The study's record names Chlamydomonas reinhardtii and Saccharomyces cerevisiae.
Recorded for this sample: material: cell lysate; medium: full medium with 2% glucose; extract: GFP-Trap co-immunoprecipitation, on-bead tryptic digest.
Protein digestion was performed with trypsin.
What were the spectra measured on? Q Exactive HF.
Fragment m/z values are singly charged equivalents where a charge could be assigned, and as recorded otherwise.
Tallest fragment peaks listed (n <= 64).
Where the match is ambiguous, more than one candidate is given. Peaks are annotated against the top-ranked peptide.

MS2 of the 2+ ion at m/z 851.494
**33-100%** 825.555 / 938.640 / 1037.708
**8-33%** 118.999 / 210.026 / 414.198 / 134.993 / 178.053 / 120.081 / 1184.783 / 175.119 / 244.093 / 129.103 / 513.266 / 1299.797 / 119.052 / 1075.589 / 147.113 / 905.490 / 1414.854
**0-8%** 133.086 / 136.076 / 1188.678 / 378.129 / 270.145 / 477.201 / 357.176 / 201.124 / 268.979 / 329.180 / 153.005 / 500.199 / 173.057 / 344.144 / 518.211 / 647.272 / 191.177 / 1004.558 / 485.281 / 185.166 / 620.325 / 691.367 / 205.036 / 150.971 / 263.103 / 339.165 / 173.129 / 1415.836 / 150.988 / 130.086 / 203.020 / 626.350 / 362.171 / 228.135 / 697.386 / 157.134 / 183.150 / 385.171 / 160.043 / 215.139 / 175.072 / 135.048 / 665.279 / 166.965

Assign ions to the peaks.
y1 +R 175.119
y7 825.555
y8 +I 938.640
y9 +V 1037.708
y10 +F 1184.783
y11 +D 1299.797
y12 +D 1414.854
b2 +SS 175.072
b5 +LDD 518.211
b6 +F 665.279
b3-H2O 270.145
b4-H2O 385.171
b5-H2O 500.199
b6-H2O 647.272
int. SL-CO 173.129
int. SL 201.124
int. LT 215.139
int. DF 263.103
int. LDD 344.144
int. DFV 362.171
int. DDF 378.129
int. DDFV 477.201
immonium F 120.081

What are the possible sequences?
SSLDDFVIPLTILLR
ID confidence: confident

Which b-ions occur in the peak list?
b2, b5 and b6.

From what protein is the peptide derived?
Uncharacterized protein YGR122W (YGR122W, P53272, Saccharomyces cerevisiae), residues 326 to 340.

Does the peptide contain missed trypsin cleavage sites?
No, none.